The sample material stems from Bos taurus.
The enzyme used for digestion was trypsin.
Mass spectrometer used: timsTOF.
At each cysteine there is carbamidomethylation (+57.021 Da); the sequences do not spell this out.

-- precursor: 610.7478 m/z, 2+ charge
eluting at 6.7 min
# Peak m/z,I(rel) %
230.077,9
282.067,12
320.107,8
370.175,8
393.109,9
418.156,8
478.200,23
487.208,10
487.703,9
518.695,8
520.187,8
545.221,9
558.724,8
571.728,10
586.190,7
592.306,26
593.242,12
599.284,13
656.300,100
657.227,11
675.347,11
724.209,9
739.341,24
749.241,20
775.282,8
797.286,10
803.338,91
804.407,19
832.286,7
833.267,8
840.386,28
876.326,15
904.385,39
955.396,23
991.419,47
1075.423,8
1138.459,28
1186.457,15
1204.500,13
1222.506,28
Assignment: DNSTM[Oxidation]GYM[Oxidation]AAK (confidence 99%)
Share of listed intensity explained: 53%
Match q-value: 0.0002
Source protein: Heat shock protein HSP 90-alpha (HSP90AA1, Q76LV2)
Ion assignments: 599.284 [y(5)], 656.300 [y(6)], 803.338 [y(7)], 904.385 [y(8)], 991.419 [y(9)], 230.077 [b(2)], 418.156 [b(4)], 592.306 [y(6)-CH4SO], 739.341 [y(7)-CH4SO], 840.386 [y(8)-CH4SO], 487.208 [y(9)-H2O²⁺], 487.703 [y(9)-NH3²⁺]